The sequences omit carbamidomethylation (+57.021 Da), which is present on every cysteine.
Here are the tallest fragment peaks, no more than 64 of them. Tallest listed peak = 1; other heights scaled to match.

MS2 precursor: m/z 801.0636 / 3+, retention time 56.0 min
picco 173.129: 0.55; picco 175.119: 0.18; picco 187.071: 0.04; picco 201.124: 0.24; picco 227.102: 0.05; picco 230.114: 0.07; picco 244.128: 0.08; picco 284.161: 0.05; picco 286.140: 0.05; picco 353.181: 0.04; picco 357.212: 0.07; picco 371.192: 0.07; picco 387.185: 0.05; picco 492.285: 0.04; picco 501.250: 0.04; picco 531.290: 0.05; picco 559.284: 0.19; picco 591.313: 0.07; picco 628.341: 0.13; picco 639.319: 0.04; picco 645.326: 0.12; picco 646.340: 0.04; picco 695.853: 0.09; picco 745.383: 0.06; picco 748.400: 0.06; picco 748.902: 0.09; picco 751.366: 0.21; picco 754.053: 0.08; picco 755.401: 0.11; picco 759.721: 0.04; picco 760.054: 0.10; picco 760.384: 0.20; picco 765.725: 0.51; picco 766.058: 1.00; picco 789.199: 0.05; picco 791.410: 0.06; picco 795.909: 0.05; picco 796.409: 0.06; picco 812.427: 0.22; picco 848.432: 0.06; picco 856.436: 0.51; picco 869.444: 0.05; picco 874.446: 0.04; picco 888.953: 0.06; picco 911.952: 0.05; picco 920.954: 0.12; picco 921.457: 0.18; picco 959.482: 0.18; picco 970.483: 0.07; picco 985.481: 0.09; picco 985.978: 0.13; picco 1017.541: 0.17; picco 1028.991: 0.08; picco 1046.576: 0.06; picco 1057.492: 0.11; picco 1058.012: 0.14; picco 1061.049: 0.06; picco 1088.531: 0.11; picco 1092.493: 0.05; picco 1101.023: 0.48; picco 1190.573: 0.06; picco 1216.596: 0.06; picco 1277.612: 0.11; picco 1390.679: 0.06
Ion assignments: y1 +R = 175.119 | y7 = 869.444 | y10++ +TYR = 645.326 | y12++ +PD = 751.366 | y14++ +PL = 856.436 | y15++ +E = 920.954 | y16++ +E = 985.481 | y17++ +S = 1028.991 | y18++ +G = 1057.492 | y19++ +S = 1101.023 | b2 +TV = 201.124 | y15-H2O++ = 911.952 | y19-NH3++ = 1092.493 | a2 = 173.129 | int(VSG) = 244.128 | y15++ isotope = 921.457 | y16++ isotope = 985.978
Possible sequences:
1) TVSGSEEPLPDTYRPPEELER (99%)
Mods: none
Calculated mass: 2400.1445 Da
Intensity explained: 39%
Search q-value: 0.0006
Source protein: Opalin (Opalin, Q7M750)
Protein's organism: Mus musculus
Measured neutral mass: 2400.169 Da
Order not shown by the fragments: T1-V2, P8-L9, P10-D11, T12-R14, P15-E20

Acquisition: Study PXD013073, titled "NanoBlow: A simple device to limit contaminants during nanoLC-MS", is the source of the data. The sample material stems from Mus musculus. Sample conditions: material: brain tryptic digest; dose: 100 ng peptide injected. Digestion was done with trypsin. Data were collected with HCD fragmentation on Q Exactive.